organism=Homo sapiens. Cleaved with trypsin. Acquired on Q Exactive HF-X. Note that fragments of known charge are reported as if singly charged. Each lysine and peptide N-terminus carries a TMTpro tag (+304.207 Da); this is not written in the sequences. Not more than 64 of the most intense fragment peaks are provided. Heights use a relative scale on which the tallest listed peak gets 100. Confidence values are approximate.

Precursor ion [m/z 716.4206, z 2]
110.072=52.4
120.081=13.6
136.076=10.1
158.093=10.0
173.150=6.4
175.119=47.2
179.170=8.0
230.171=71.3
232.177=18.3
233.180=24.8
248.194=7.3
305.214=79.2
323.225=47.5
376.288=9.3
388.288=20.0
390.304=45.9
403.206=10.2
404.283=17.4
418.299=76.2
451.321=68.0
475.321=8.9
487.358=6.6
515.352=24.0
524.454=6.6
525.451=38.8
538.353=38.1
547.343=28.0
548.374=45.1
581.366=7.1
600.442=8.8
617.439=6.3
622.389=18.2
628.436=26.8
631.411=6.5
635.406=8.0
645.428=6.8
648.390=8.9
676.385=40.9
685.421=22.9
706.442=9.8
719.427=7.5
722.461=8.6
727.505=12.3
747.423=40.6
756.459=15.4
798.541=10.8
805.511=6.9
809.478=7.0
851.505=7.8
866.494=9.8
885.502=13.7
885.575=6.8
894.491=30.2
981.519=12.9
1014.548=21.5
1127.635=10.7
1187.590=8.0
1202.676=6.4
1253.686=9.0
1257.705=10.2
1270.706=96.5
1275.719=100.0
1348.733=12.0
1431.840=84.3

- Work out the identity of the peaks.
  prec 1431.840
cleaved tag 305.214
b1 418.299
y1 451.321
a1 390.304
b3 676.385
b4 747.423
y2 538.353
b5 894.491
b2 547.343
y3 685.421
y6 1014.548
y4 756.459
y5 885.502
F immonium 120.081
b6 981.519
a5 866.494
a3 648.390
a4 719.427

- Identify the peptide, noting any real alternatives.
  LEEAFSK (very strong)

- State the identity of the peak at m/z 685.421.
  At m/z 685.421: y3, corresponding to the last 3 residues (FSK), charge 1+.